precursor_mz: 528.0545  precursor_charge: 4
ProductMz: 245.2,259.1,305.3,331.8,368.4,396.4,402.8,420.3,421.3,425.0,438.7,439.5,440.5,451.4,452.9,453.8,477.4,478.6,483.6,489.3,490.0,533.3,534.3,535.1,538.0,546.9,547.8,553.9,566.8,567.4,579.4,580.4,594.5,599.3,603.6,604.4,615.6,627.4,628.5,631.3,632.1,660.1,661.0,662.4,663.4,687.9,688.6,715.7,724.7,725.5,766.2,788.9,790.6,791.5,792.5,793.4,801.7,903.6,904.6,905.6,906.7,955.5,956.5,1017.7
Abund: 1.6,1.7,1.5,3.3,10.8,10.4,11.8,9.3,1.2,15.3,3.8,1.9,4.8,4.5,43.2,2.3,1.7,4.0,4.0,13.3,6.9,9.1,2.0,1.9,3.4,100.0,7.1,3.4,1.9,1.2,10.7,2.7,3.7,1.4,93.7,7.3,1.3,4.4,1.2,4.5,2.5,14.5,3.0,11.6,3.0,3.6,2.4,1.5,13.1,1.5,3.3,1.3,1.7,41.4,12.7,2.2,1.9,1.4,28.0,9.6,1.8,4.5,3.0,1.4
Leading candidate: [iTRAQ8plex]-DIEEIIDELRAGK[iTRAQ8plex] (0.99)
Formula: C78[13C]14H157N23[15N]2O30 | Protein: NADH dehydrogenase [ubiquinone] flavoprotein 2, mitochondrial (Ndufv2, P19234) | Protein positions: 199-211 | Order not fixed by the main ion series: A11-G12
Labelled peaks:
451.4 → y1
579.4 → y3
368.4 → y4^2
425.0 → y5^2
489.3 → y6^2
546.9 → y7^2
603.6 → y8^2
402.8 → y8^3
660.1 → y9^2
724.7 → y10^2
420.3 → b1
533.3 → b2
662.4 → b3
791.5 → b4
396.4 → b4^2
904.6 → b5
452.9 → b5^2
631.3 → b8^2
687.9 → b9^2
766.2 → b10^2
538.0 → y7-H2O^2
594.5 → y8-H2O^2
421.3 → b1 M+1
534.3 → b2 M+1
580.4 → y3 M+1
663.4 → b3 M+1
792.5 → b4 M+1
905.6 → b5 M+1

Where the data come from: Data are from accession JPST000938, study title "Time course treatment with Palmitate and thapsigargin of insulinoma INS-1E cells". Source organism: Rattus rattus. Conditions of this sample: material: INS-1E insulinoma cells; strain: INS-1E. The digestion used trypsin. Acquisition: CID on LTQ Orbitrap Velos. Fragments were measured at unit resolution, so match them within 0.5 m/z.